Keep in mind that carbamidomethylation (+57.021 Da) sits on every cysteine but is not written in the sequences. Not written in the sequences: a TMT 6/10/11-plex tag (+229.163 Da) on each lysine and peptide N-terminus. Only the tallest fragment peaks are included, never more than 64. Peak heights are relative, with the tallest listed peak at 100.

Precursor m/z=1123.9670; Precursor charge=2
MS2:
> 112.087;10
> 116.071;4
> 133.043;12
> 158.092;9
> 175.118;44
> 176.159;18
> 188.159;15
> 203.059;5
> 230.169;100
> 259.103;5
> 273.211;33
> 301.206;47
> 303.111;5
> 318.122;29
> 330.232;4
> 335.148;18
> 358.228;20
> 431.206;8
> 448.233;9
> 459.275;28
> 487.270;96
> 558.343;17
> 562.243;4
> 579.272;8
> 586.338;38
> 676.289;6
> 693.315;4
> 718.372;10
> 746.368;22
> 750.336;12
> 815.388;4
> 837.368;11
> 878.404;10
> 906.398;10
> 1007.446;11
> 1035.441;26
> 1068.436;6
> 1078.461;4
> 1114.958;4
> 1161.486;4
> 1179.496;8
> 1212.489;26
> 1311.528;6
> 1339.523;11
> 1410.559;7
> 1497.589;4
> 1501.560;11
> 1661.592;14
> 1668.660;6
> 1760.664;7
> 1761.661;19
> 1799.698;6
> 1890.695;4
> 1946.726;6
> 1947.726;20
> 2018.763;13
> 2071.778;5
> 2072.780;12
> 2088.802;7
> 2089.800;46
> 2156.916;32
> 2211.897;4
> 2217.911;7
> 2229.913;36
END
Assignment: AGEVCCESGCASGNMICR
Estimated confidence: 0.99
Chemical formula: C82[13C]4H144N27[15N]O32S5
Bonds covered: 16 of 17
Protein match: Uncharacterized protein (NEMVEDRAFT_v1g207973, A7S7G4)
Residues: 42-59
Organism: Nematostella vectensis
Observed mass: 2245.919 Da
Order not shown by the fragments: S8-G9
Peak identities: [(175.12, "y(1)"), (335.15, "y(2)"), (448.23, "y(3)"), (579.27, "y(4)"), (693.32, "y(5)"), (750.34, "y(6)"), (837.37, "y(7)"), (1068.44, "y(9)"), (1212.49, "y(11)"), (1501.56, "y(13)"), (1661.59, "y(14)"), (1760.66, "y(15)"), (1946.73, "y(17)"), (301.21, "b(1)"), (358.23, "b(2)"), (487.27, "b(3)"), (586.34, "b(4)"), (746.37, "b(5)"), (906.40, "b(6)"), (1035.44, "b(7)"), (1179.50, "b(9)"), (1339.52, "b(10)"), (1410.56, "b(11)"), (1497.59, "b(12)"), (1668.66, "b(14)"), (1799.70, "b(15)"), (158.09, "y(1)-NH3"), (318.12, "y(2)-NH3"), (431.21, "y(3)-NH3"), (562.24, "y(4)-NH3"), (676.29, "y(5)-NH3"), (1161.49, "b(9)-H2O"), (273.21, "a(1)"), (330.23, "a(2)"), (459.28, "a(3)"), (558.34, "a(4)"), (718.37, "a(5)"), (878.40, "a(6)"), (1007.45, "a(7)"), (1311.53, "a(10)"), (1114.96, "precursor-H2O++"), (259.10, "int(SGN)"), (303.11, "int(GNM)"), (112.09, "imm. R-NH3"), (133.04, "imm. C(cam)"), (230.17, "intact tag")]

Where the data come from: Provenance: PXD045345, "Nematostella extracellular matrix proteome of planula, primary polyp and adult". Sample species: Nematostella vectensis. Sample conditions: material: decellularized mesoglea (extracellular matrix). The sample was digested using trypsin. The mass spectrometer was Q Exactive.